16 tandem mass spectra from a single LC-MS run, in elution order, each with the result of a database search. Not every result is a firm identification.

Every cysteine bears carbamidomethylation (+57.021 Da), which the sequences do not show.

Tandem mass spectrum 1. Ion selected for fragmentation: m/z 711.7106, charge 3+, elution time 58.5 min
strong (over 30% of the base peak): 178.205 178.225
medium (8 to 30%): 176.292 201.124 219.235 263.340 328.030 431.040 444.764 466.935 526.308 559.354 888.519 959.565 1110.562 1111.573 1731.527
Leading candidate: LSSEQEKEEIASK[GG]SALLR isolated at M+1
Confidence: toss-up
Ion assignments:
201.12  b2
444.76  y7(2+)
559.35  y5
888.52  y7
959.57  y8

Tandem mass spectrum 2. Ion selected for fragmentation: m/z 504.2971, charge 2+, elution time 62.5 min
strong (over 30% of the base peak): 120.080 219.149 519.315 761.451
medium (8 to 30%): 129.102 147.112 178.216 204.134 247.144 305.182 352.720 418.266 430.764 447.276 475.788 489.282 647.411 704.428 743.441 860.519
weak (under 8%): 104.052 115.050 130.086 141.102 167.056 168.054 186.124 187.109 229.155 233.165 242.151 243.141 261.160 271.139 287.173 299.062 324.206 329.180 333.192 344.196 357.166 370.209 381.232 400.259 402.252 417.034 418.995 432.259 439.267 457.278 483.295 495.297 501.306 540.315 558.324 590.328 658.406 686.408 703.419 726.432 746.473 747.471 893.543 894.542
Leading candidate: FVK[GG]TLTGK
Confidence: near certain
Precursor mass error: -1.5 ppm
Ion assignments:
120.08  immonium F
129.10  y1-18
130.09  y1-17
147.11  y1
186.12  y2-18
187.11  y2-17
204.13  y2
219.15  a2
247.14  b2
287.17  y3-18
305.18  y3
344.20  K[GG]T internal
381.23  y6(2+)
400.26  y4-18
418.27  y4
430.76  y7(2+)
439.27  K[GG]TL-18 internal
457.28  K[GG]TL internal
489.28  b3
495.30  precursor-18(2+)
501.31  y5-18
519.32  y5
558.32  K[GG]TLT internal
590.33  b4
703.42  b5
743.44  y6-18
761.45  y6
860.52  y7

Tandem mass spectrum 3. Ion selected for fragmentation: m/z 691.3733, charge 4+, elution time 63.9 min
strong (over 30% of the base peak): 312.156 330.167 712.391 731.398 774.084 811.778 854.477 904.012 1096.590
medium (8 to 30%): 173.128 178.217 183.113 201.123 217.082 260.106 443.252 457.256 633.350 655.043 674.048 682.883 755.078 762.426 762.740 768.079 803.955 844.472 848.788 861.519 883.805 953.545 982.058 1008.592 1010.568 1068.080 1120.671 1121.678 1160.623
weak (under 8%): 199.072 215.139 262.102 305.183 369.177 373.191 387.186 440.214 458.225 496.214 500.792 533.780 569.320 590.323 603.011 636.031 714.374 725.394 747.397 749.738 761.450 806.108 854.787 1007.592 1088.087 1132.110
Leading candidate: ISELGAGN[Deamidated]GGVVTK[GG]VQHRPSGLIMAR
Confidence: very likely
Precursor mass error: -0.6 ppm
Ion assignments:
173.13  a2
183.11  b2-18
199.07  SE-18 internal
201.12  b2
217.08  SE internal
312.16  b3-18
330.17  b3
387.19  SELG internal
443.25  b4
500.79  y9(2+)
569.32  y10(2+)
603.01  y15(3+)
633.35  y11(2+)
636.03  y16(3+)
655.04  y17(3+)
674.05  y18(3+)
682.88  y12(2+)
712.39  y19(3+)
731.40  y20(3+)
755.08  y21(3+)
774.08  y22(3+)
803.96  y13(2+)
811.78  y23(3+)
844.47  y8
854.48  y14(2+)
854.79  y24(3+)
883.81  y25(3+)
904.01  y15(2+)
953.55  y16(2+)
982.06  y17(2+)
1010.57  y18(2+)
1068.08  y19(2+)
1088.09  y20-17(2+)
1096.59  y20(2+)
1132.11  y21(2+)
1160.62  y22(2+)

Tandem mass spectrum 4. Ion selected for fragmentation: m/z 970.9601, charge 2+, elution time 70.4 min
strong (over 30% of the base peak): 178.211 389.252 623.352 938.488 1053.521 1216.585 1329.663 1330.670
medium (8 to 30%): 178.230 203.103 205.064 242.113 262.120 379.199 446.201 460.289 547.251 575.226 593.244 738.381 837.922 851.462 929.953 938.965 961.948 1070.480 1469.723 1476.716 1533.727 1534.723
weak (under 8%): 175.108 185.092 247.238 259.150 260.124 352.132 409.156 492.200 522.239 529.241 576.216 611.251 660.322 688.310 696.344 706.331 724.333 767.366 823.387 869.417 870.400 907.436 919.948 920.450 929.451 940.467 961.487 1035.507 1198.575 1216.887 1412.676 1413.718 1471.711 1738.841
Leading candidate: TTGFGM[Oxidation]IYDSLDYAK[GG]K isolated at M+1
Confidence: near certain
Ion assignments:
175.11  a2
185.09  b2-18
203.10  b2
205.06  GM[Oxidation] internal
242.11  b3-18
260.12  b3
262.12  GFG internal
352.13  FGM[Oxidation] internal
389.25  y2
409.16  GFGM[Oxidation] internal
446.20  b5-18
460.29  y3
547.25  b6-64
593.24  b6-18
611.25  b6
623.35  y4
696.34  a7
724.33  b7
738.38  y5
767.37  y12(2+)
851.46  y6
869.42  y14(2+)
938.49  y7
961.95  precursor-17(2+)
1035.51  y8-18
1053.52  y8
1198.58  y9-18
1216.59  y9
1329.66  y10
1330.67  y10 iso1
1469.72  y12-64
1476.72  y11
1533.73  y12
1534.72  y12 iso1

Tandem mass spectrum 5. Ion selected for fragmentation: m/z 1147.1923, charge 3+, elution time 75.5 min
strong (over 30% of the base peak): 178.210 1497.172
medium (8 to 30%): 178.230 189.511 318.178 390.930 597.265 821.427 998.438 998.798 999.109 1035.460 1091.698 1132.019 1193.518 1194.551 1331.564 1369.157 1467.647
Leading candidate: FGIQPCSICLGDAK[GG]DPVCLPCDHVHCLR isolated at M+1
Confidence: toss-up
Ion assignments:
318.18  b3
597.27  y9(2+)
821.43  y6
1132.02  y18(2+)
1193.52  y9
1331.56  b12-17
1497.17  y24(2+)

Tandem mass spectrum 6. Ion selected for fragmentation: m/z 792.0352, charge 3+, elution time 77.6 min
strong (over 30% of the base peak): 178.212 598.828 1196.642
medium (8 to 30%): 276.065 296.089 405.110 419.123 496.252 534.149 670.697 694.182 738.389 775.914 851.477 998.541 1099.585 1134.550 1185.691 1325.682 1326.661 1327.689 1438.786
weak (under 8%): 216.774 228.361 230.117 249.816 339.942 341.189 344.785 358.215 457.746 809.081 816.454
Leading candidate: DCEECIQLEPTFIK[GG]GYTR isolated at M+1
Confidence: near certain
Ion assignments:
276.07  b2
405.11  b3
419.12  CEE internal
496.25  y4
534.15  b4
598.83  y9(2+)
694.18  b5
738.39  y5
851.48  y6
998.54  y7
1099.59  y8
1196.64  y9
1325.68  y10
1438.79  y11

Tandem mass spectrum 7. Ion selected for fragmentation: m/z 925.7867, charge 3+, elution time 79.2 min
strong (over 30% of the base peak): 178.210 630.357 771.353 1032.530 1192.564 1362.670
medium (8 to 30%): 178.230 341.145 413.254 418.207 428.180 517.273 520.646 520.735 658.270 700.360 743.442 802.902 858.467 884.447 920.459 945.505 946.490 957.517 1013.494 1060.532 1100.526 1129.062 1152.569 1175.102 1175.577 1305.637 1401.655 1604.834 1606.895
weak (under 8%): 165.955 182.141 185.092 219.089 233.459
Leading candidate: SPNETELIESAK[GG]GICSSDILVQDR
Confidence: near certain
Precursor mass error: -0.4 ppm
Ion assignments:
185.09  b2
341.15  PNE internal
413.25  K[GG]GI internal
418.21  y3
428.18  b4
517.27  y4
630.36  y5
658.27  b6
743.44  y6
771.35  b7
802.90  y13(2+)
858.47  y7
884.45  b8
945.51  y8
1013.49  b9
1032.53  y9
1100.53  b10
1192.56  y10
1305.64  y11
1362.67  y12
1604.83  y13

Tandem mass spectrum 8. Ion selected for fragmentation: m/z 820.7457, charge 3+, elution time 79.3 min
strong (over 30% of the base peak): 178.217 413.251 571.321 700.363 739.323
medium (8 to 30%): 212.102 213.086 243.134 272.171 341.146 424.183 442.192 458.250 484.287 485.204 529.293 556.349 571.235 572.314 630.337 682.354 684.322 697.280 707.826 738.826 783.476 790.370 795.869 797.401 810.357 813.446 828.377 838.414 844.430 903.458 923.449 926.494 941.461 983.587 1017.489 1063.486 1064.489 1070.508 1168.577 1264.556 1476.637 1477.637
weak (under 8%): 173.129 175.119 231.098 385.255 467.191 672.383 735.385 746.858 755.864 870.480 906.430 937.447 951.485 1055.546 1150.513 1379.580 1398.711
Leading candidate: LGSAVK[GG]ISLPDGGSCLCTAWPR isolated at M+1
Confidence: near certain
Ion assignments:
175.12  y1
272.17  y2
413.25  AVK[GG] internal
458.25  y3
529.29  y4
556.35  K[GG]ISL internal
630.34  y5
738.83  y13(2+)
739.32  y13(2+) iso1
783.48  b7
790.37  y6
903.46  y7
906.43  b17-18(2+)
983.59  b9
1063.49  y8
1064.49  y8 iso1
1150.51  y9
1264.56  y11
1379.58  y12
1476.64  y13
1477.64  y13 iso1

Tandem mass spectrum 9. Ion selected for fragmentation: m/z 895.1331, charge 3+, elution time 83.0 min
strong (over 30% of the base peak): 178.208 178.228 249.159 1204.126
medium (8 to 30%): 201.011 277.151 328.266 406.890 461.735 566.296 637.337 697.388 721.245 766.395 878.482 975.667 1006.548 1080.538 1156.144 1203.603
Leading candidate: LYGFK[GG]IHPMAYQLQLQAASNFK isolated at M+1
Confidence: toss-up
Competing matches: LYGFK[GG]IHPMAYQ[Deamidated]LQLQAASNFK (long shot)
Ion assignments, taking the likeliest candidate:
249.16  a2
277.15  b2
566.30  y5
637.34  y6
878.48  y8
1006.55  y9
1203.60  y20(2+)

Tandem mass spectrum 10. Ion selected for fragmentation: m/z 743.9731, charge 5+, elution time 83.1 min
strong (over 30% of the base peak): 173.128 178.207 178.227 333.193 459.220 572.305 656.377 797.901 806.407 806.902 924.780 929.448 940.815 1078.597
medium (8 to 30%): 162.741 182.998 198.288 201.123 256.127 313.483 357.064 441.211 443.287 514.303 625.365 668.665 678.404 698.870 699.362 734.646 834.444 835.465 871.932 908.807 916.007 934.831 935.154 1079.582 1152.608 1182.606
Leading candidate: TTANAIYCPPK[GG]LQATLDMQSGIIHAAEEKDWK isolated at M+1
Confidence: very likely
Ion assignments:
256.13  b3-18
333.19  y2
441.21  b5-18
459.22  b5
572.31  b6
698.87  y12(2+)
797.90  y14-17(2+)
806.41  y14(2+)
806.90  y14(2+) iso1
871.93  y15(2+)
929.45  y16(2+)
940.82  y24(3+)

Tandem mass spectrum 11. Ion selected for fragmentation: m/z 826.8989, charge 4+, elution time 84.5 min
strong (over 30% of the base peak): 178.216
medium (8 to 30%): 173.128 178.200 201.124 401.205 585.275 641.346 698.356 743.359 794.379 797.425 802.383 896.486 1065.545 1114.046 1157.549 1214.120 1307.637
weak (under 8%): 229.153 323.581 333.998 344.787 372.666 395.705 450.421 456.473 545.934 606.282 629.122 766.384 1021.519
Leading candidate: VTN[Deamidated]GAFTGEISPGMIK[GG]DCGATWVVLGHSER
Confidence: very likely
Precursor mass error: +0.4 ppm
Ion assignments:
173.13  a2
201.12  b2
401.21  TGEI internal
585.28  y5
641.35  PGMIK[GG] internal
698.36  y6
797.43  y7
896.49  y8
1065.55  y9-17
1114.05  y19(2+)
1157.55  y20(2+)
1214.12  y21(2+)

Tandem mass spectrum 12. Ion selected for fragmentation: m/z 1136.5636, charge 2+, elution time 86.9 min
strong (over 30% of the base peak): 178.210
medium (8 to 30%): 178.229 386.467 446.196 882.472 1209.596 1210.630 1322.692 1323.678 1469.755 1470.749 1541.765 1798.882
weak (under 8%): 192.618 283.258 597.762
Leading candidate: TASNVEEAFINTAK[GG]EIYEK isolated at M+1
Confidence: toss-up
Ion assignments:
1209.60  y9
1322.69  y10
1469.76  y11
1470.75  y11 iso1
1798.88  y14

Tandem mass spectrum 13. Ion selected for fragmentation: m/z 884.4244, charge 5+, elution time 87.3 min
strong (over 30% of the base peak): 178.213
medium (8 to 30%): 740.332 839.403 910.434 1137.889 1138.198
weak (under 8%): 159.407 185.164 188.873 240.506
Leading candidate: VIGTLLGTVDK[GG]HSVEVTNCFSVPHNESEDEVAVDMEFAK isolated at M+1
Confidence: toss-up
Ion assignments:
185.16  a2
740.33  y6
839.40  y7
910.43  y8

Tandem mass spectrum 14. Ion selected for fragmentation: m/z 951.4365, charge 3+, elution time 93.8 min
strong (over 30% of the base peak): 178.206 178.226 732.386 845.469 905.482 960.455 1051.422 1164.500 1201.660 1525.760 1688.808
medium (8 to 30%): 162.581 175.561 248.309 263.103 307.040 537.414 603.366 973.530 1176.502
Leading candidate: FDVECGDEVLYCYEVQLESK[GG]VR isolated at M+1
Confidence: very likely
Ion assignments:
263.10  b2
603.37  y4
732.39  y5
845.47  y6
973.53  y7
1051.42  b9
1164.50  b10
1201.66  y9

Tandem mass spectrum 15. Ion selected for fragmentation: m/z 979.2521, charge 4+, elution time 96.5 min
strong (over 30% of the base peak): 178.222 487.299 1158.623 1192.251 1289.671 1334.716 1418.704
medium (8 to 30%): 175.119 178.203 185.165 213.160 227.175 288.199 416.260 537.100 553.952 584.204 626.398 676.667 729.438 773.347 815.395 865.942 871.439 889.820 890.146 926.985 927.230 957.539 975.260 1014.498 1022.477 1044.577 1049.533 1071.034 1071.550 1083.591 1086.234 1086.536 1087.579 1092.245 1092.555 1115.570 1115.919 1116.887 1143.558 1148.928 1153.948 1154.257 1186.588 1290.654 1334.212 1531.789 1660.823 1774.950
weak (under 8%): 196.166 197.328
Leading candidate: IVKPN[Deamidated]GEKPDEFESGISQALLELEMNSDLK[GG]AQLR
Confidence: very likely
Precursor mass error: +0.4 ppm
Ion assignments:
175.12  y1
185.17  a2
213.16  b2
288.20  y2
416.26  y3
487.30  y4
676.67  b19(3+)
729.44  y5
871.44  b16(2+)
957.54  y7
1014.50  b19(2+)
1044.58  y8
1071.03  b20(2+)
1158.62  y9
1289.67  y10
1418.70  y11
1531.79  y12
1660.82  y13

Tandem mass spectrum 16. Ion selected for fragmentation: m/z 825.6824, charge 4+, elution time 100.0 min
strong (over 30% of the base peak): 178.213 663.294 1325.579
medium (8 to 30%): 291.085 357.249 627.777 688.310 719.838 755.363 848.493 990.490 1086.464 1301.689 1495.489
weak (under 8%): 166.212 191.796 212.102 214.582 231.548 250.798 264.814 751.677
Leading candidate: ESK[GG]ISSLMHVPPSLFTEPNEISQYLPIK isolated at M+1
Confidence: toss-up
Ion assignments:
357.25  y3
848.49  y7
990.49  b8
1301.69  y11

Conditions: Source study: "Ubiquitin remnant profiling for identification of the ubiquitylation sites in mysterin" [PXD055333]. Taxonomy: Homo sapiens. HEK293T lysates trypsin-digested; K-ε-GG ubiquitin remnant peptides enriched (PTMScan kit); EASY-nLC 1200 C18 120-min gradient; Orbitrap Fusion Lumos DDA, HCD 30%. Recorded for this sample: strain: HEK293T; material: cells; genotype: mysterin wild type overexpression; extract: K-ε-GG ubiquitin remnant peptide enrichment. Digest: trypsin. MS/MS on Orbitrap Fusion Lumos, fragmentation by HCD.